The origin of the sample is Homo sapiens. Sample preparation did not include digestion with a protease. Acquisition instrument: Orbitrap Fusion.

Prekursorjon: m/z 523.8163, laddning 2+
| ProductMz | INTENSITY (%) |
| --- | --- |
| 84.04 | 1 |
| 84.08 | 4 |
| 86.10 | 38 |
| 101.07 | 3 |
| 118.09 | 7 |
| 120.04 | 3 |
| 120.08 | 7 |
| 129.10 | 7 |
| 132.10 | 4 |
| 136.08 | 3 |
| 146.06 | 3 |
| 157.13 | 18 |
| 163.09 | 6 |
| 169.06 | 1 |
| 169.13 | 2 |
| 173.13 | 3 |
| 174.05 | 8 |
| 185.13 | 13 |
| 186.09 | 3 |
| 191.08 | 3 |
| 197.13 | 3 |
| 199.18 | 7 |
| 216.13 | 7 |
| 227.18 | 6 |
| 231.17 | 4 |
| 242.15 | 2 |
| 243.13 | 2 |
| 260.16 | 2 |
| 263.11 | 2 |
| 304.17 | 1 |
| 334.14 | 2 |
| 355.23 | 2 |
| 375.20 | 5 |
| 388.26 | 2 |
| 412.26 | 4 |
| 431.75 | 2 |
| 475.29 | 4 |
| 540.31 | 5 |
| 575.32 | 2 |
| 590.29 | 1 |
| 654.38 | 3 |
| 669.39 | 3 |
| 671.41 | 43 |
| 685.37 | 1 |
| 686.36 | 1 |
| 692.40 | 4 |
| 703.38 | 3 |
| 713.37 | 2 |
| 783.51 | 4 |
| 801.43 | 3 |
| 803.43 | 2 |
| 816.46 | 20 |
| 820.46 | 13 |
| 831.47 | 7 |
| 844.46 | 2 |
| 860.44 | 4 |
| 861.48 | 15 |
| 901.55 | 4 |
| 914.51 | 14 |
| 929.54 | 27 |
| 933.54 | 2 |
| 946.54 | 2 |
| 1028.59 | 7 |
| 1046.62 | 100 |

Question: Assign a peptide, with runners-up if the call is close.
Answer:
- ILQKDAFLV, 99%

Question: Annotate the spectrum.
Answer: 118.09 is y1, 231.17 is y2, 692.40 is y6, 820.46 is y7, 933.54 is y8, 227.18 is b2, 355.23 is b3, 669.39 is b6, 816.46 is b7, 929.54 is b8, 803.43 is y7-NH3, 199.18 is a2, 901.55 is a8, 1046.62 is precursor, 334.14 is internal-DAF, 84.04 is Imm-Q-NH3, 84.08 is Imm-K-NH3, 86.10 is Imm-L/I, 101.07 is Imm-Q, 120.08 is Imm-F

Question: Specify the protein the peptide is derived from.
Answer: Brefeldin A-inhibited guanine nucleotide-exchange protein 1 (ARFGEF1, Q9Y6D6), residues 418 to 426.

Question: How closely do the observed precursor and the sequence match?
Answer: The m/z should be 523.8159 in theory, so the error is +0.8 ppm.

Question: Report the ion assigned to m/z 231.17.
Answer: Ion y2 is the peak at m/z 231.17: the last 2 residues (LV), charge 1+.